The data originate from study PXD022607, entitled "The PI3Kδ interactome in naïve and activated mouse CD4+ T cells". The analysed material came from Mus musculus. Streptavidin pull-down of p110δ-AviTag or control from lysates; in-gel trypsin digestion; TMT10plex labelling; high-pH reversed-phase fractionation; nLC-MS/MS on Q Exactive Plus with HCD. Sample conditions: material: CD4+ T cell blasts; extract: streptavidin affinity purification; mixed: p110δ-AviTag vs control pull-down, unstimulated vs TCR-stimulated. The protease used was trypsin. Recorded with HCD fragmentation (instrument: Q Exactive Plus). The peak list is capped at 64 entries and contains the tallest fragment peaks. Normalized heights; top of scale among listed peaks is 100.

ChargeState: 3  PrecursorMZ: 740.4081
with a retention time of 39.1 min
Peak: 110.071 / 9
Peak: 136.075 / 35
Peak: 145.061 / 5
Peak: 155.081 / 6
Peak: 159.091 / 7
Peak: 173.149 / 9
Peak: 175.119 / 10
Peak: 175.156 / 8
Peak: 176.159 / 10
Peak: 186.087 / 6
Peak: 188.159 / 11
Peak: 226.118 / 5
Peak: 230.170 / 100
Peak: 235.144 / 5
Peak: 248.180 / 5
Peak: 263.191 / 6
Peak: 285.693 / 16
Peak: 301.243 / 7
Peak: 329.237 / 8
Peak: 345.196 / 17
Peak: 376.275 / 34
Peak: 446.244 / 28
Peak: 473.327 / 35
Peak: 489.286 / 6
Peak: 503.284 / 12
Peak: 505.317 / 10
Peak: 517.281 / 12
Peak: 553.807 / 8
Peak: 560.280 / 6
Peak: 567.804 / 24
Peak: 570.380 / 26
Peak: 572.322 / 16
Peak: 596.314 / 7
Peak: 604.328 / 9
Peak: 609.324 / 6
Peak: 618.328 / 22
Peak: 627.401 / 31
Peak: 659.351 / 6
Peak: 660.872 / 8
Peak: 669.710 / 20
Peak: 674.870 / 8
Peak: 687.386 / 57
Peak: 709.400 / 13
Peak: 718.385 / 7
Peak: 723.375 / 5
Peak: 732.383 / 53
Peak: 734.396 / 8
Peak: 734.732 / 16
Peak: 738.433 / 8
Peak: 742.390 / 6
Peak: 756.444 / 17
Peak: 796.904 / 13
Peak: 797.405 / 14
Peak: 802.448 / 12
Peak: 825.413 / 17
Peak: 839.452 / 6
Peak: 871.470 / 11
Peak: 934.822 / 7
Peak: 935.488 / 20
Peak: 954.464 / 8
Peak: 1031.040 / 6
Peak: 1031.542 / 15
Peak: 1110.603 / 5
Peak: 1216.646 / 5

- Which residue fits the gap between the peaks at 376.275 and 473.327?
  Gap of 97.052 observed, consistent with residue mass 97.053 for proline (P).

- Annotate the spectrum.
  376.275 y(1); 473.327 y(2); 570.380 y(3); 285.693 y(3)²⁺; 627.401 y(4); 756.444 y(5); 871.470 y(6); 345.196 b(1); 503.284 b(5)²⁺; 567.804 b(6)²⁺; 618.328 b(7)²⁺; 674.870 b(8)²⁺; 732.383 b(9)²⁺; 796.904 b(10)²⁺; 825.413 b(11)²⁺; 738.433 y(5)-H2O; 609.324 b(7)-H2O²⁺; 723.375 b(9)-H2O²⁺; 734.396 precursor-H2O³⁺; 734.732 precursor-NH3³⁺; 155.081 internal GP; 230.170 tag ion; 797.405 b(10)²⁺ isotope

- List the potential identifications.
  (+229.16)-DSK(+229.16)SEETLDEGPPK(+229.16), probability 90%

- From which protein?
  Peptidyl-prolyl cis-trans isomerase FKBP3 (Fkbp3, Q62446), residues 97 to 110.

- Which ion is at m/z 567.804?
  Peak at m/z 567.804, assigned b(6)²⁺: the first 6 residues (DSKSEE), charge 2+.